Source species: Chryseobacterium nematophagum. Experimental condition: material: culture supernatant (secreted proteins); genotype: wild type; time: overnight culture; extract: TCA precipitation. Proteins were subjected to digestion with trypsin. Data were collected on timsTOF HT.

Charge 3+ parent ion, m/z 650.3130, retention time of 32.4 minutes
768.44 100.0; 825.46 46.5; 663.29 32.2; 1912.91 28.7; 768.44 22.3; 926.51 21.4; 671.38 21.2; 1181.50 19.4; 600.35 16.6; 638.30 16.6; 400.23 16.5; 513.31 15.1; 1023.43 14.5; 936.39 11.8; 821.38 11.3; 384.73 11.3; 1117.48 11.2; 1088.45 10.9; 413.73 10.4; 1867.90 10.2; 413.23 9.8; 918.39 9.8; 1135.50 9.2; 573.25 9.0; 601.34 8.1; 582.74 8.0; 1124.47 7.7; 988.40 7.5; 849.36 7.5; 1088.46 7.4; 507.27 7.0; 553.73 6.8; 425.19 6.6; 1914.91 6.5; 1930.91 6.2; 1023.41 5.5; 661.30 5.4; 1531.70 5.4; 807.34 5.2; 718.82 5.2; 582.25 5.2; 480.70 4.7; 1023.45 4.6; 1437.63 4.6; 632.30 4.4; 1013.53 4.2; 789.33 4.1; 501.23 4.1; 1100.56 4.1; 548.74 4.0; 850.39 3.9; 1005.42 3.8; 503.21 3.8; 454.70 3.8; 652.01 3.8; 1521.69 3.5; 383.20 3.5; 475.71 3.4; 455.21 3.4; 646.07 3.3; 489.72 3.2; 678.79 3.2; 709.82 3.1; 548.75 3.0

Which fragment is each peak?
383.20 y_4-17, 384.73 y_8^2+, 400.23 y_4, 413.23 y_9^2+, 413.73 y_9^2+ M+1, 425.19 b_7^2+, 503.21 b_9-18^2+, 507.27 y_11^2+, 513.31 y_5, 553.73 b_10-18^2+, 582.25 b_11-18^2+, 582.74 b_11-17^2+, 600.35 y_6, 663.29 b_6, 671.38 y_7, 709.82 b_14-18^2+, 718.82 b_14^2+, 768.44 y_8, 825.46 y_9, 849.36 b_7, 918.39 b_8-18, 926.51 y_10, 936.39 b_8, 1005.42 b_9-18, 1013.53 y_11, 1023.43 b_9, 1100.56 y_12, 1124.47 b_10, 1181.50 b_11, 1531.70 b_15-18

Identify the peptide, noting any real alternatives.
GDRGNYWSSTGPASLPGAR [0.99]